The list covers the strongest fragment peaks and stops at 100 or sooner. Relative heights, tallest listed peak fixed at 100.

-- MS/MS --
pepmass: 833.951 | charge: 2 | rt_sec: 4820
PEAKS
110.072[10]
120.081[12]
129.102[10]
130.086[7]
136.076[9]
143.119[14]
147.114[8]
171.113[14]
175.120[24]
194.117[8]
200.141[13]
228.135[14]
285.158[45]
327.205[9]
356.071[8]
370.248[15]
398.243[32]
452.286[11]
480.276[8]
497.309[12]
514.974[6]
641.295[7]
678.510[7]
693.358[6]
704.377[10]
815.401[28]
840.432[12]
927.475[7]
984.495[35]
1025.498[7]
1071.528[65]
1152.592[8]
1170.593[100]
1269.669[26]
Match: GINLVVSGSFGNIFSR
Conf.: confident, 99%
Monoisotopic mass: 1665.8839 Da
Cleavages seen: 9 of 15
Order not fixed by the main ion series: G1-I2, F10-S15
Peak assignments: 120.081 immonium F, 143.119 a(2), 171.113 b(2), 175.120 y(1), 200.141 internal IN-CO, 228.135 internal IN, 285.158 b(3), 327.205 internal NLV, 370.248 a(4), 398.243 b(4), 480.276 b(5)-NH3, 497.309 b(5), 840.432 y(7), 927.475 y(8), 984.495 y(9), 1071.528 y(10), 1152.592 y(11)-H2O, 1170.593 y(11), 1269.669 y(12)

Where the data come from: In terms of species, the sample is from Saccharomyces cerevisiae. The sample: material: mitochondria; genotype: wild type; method: Orbitrap Exploris 480, DDA positive mode. Protein digestion was performed with trypsin. For these spectra the fragmentation method was HCD.